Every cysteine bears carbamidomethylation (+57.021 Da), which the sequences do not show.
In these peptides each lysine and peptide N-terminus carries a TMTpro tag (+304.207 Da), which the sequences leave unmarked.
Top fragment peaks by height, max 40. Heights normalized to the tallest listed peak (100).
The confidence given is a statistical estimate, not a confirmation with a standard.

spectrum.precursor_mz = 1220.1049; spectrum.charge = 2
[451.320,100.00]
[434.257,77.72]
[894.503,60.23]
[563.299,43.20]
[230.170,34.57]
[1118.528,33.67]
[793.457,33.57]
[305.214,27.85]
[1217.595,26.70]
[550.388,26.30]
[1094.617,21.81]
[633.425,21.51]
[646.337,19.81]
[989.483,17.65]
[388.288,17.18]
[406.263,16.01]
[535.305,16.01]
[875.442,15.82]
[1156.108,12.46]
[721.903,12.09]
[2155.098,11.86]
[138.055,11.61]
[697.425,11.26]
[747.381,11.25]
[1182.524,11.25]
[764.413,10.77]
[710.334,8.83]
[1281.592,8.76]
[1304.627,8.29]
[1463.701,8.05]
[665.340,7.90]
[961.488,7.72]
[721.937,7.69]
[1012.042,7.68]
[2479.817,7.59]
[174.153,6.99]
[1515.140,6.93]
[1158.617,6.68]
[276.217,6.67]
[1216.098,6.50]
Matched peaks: 451.320: y(1); 550.388: y(2); 697.425: y(3); 1158.617: y(7); 434.257: b(1); 563.299: b(2); 710.334: b(3); 1182.524: b(7); 1281.592: b(8); 633.425: y(3)-CH4SO; 793.457: y(4)-CH4SO; 894.503: y(5)-CH4SO; 1094.617: y(7)-CH4SO; 646.337: b(3)-CH4SO; 747.381: b(4)-CH4SO; 875.442: b(5)-CH4SO; 989.483: b(6)-CH4SO; 1118.528: b(7)-CH4SO; 1217.595: b(8)-CH4SO; 1304.627: b(9)-CH4SO; 1463.701: b(10)-H2O; 406.263: a(1); 535.305: a(2); 305.214: whole tag
Call: EEM(ox)TQNEVSITCM(ox)VK
Estimated confidence: secure
Modified residues: oxidation on M3 and oxidation on M13; Calculated monoisotopic mass: 2438.1988 Da; Share of listed intensity explained: 78%; Neutral mass: 2438.195 Da; Residues the ladder does not order: T4-E7, S9-C12

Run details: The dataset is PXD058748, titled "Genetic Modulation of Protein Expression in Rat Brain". The sample analysed here came from Rattus norvegicus. Conditions of this sample: material: whole brain. The protein sample was treated with trypsin for digestion. MS2 spectra: HCD, acquired on Orbitrap Fusion.